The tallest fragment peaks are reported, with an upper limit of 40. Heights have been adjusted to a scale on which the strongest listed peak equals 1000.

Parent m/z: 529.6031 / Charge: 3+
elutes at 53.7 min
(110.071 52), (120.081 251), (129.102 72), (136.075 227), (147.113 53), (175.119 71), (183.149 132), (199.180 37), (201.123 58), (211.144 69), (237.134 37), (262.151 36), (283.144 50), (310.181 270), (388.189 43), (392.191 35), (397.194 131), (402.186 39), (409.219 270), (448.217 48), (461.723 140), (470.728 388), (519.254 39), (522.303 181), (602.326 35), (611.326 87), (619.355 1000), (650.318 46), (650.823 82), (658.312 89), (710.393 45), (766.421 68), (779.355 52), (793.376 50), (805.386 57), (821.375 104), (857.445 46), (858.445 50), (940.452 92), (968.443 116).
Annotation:
y1+: 175.119
y2+: 262.151
y3+: 409.219
y4+: 522.303
y5+: 619.355
y5++: 310.181
y6+: 766.421
b5+: 658.312
b6+: 821.375
b7+: 968.443
y3-NH3+: 392.191
y5-NH3+: 602.326
b6-H2O++: 402.186
a7+: 940.452
int. PI-CO: 183.149
int. PI: 211.144
Imm-F: 120.081
Imm-Y: 136.075
Matches:
#1 ERKDEYFPIFSR, 0.99
PTMs: none
Mass error: -0.9 ppm
Explained intensity: 65%
Bonds covered: 7 of 11
Precursor neutral mass: 1585.787 Da

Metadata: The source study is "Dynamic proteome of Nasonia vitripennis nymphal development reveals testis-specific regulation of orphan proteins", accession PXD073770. Material from Nasonia vitripennis was analysed. Proteins were proteolysed with trypsin. Acquisition instrument: Q Exactive HF.